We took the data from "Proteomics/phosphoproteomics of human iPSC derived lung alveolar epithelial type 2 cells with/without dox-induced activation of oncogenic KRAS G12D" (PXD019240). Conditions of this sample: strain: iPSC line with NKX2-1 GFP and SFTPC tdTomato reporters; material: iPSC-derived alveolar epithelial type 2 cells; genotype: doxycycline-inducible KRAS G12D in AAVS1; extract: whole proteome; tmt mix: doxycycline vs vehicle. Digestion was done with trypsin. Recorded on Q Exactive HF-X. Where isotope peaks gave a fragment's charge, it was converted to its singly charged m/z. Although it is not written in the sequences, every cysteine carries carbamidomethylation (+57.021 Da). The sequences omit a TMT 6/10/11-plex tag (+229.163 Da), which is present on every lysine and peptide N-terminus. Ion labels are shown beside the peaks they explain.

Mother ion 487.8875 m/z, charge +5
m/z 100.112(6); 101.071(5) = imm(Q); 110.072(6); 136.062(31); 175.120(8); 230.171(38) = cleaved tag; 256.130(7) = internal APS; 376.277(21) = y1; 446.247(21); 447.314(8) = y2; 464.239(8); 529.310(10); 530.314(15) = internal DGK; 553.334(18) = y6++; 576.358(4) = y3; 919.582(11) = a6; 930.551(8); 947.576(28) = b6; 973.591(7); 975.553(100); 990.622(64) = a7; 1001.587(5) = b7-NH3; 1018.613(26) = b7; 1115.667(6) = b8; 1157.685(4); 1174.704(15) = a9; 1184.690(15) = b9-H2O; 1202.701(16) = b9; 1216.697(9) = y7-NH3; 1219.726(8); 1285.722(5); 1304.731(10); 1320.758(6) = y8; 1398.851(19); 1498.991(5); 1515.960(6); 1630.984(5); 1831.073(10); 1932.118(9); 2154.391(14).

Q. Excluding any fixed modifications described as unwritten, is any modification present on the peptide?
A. None to report.

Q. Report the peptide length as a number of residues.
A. It has 16 residues.

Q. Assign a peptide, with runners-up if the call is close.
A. RPRPPNAPSQDGKEAK
Probability correct: 0.99

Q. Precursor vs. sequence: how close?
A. -0.1 ppm, based on a calculated m/z of 487.8875.

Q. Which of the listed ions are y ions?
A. y1, y2, y3, y6 and y8.

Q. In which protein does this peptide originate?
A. Y-box-binding protein 3 (YBX3, P16989), residues 338 to 353.

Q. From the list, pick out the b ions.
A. b6, b7, b8 and b9.